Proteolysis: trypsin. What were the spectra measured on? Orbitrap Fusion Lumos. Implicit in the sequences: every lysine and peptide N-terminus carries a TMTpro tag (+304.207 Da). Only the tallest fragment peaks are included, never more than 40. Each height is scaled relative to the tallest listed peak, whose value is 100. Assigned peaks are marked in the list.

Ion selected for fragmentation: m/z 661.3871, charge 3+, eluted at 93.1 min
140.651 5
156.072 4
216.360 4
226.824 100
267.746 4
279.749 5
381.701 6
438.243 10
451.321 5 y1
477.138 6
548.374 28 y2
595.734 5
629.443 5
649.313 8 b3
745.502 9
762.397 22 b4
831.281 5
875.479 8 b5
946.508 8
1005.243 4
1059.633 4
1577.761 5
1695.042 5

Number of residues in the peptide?
Peptide length = 12 residues.

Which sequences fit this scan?
#1 DDNLLALFDIPK, 0.99

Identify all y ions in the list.
y1 and y2.

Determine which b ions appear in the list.
b3, b4 and b5.